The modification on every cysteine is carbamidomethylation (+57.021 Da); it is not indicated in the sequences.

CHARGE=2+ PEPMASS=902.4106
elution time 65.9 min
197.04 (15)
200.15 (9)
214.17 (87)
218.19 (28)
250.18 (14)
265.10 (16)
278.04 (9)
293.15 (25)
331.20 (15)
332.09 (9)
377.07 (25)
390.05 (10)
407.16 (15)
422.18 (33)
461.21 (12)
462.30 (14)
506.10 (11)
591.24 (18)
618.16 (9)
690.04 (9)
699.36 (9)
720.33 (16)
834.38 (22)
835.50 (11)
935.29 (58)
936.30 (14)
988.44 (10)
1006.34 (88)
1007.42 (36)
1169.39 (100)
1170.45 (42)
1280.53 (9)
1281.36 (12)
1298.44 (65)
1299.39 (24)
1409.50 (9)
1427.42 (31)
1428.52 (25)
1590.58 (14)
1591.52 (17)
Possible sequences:
- VNYEEYATNEEMLAK | confident, 99%
Modified residues: none; Precursor mass error: +1.9 ppm; Matched intensity: 84%; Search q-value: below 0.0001; Source protein: ABC transporter, solute-binding protein (HMPREF0389_00717, D6GPU4); Stretches of unproven order: V1-N2, A14-K15
Annotated peaks: y10 1169.39; y9 1006.34; b2 214.17; y11 1298.44; y8 935.29; y10 iso1 1170.45; y9 iso1 1007.42; y12 1427.42; y2 218.19; y12 iso1 1428.52; b3 377.07; y11 iso1 1299.39; y7 834.38; y5 591.24; y13 iso1 1591.52; y6 720.33; b2-17 197.04; y3 331.20; y13 1590.58; y8 iso1 936.30; y4 462.30; y11-17 1281.36; b4 506.10; y7 iso1 835.50; y9-18 988.44; y11-18 1280.53; y12-18 1409.50; b5-17 618.16; y2-18 200.15

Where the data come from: The sample was obtained from Filifactor alocis. Recorded for this sample: material: cells; medium: fastidious anaerobe agar; time: 3 days; extract: tryptic digest (PreOmics iST). Proteolytic enzyme: trypsin. Recorded with HCD fragmentation (instrument: Orbitrap Fusion). Fragment m/z values are accurate only to about 0.5.